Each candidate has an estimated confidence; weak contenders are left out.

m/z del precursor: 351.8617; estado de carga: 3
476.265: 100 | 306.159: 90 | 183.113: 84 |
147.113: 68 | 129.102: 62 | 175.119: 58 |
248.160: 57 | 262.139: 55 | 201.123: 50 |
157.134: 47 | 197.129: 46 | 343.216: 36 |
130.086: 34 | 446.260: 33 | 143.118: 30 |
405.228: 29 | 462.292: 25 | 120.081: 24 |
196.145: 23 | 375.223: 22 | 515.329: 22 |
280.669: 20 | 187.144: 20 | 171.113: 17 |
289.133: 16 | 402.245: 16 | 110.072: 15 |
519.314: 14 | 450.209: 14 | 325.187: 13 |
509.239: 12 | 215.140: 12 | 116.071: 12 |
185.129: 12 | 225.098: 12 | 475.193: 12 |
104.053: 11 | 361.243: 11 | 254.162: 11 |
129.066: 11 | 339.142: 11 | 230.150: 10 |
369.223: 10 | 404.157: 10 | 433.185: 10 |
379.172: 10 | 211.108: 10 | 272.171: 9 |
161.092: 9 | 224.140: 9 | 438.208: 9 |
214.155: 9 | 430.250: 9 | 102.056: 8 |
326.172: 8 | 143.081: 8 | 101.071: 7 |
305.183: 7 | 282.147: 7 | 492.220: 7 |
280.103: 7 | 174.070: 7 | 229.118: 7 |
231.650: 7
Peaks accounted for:
147.11 y1
129.10 y1-H2O
262.14 y2
130.09 y1-NH3
446.26 y4
375.22 y3
110.07 Imm-H
339.14 b3
438.21 b4
492.22 b5-NH3
Likeliest peptide: NSHVAVAIDK
Confidence in the match: 0.99
Elemental formula: C45H76N14O15
Monoisotopic mass: 1052.5615 Da
Share of listed intensity explained: 22%
Bond coverage: 6 of 9
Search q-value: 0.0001

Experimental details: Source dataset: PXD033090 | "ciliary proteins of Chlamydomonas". Derived from Chlamydomonas reinhardtii. Sample details: strain: 21gr (CC-1690, mt+); genotype: wild type; material: cilia. Peptides were produced with trypsin as the protease. Acquisition details: instrument Q Exactive HF, fragmentation HCD.